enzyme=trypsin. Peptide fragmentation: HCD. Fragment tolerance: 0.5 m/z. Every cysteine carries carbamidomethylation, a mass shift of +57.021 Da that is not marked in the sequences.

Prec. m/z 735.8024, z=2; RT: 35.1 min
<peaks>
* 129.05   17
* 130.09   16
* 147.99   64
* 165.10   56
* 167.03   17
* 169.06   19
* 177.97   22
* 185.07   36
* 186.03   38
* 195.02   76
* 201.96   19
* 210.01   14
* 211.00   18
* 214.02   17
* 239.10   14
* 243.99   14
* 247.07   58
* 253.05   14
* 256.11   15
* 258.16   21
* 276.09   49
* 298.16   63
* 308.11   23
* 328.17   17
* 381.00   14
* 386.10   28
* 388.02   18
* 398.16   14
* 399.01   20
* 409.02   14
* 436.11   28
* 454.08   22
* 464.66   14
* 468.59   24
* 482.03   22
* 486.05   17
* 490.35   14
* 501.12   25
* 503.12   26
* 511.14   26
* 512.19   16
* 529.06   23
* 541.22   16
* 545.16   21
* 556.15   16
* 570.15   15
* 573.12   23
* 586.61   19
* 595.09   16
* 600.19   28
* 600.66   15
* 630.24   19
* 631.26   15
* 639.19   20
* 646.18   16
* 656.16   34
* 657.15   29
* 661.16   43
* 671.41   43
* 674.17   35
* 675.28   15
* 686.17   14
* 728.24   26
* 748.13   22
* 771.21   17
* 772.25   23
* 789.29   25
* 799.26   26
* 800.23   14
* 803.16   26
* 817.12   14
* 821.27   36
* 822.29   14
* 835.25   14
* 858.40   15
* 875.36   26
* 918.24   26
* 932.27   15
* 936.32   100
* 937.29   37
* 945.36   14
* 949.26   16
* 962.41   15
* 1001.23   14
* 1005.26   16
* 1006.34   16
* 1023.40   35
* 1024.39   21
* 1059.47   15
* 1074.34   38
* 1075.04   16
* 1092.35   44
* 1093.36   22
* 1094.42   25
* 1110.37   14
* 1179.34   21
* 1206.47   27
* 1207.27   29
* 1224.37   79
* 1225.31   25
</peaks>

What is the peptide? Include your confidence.
FQCHTFDSSNVE
Estimated probability: 99%

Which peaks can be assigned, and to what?
mz,ion
147.99,y1 +E
247.07,y2 +V
276.09,b2 +FQ
436.11,b3 +C
573.12,b4 +H
674.17,b5 +T
821.27,b6 +F
936.32,b7 +D
1023.40,b8 +S
1110.37,b9 +S
1224.37,b10 +N
258.16,b2-H2O
556.15,b4-NH3
656.16,b5-H2O
1092.35,b9-H2O
1206.47,b10-H2O
545.16,a4
646.18,a5
675.28,b5 iso1
822.29,b6 iso1
937.29,b7 iso1
1024.39,b8 iso1
1225.31,b10 iso1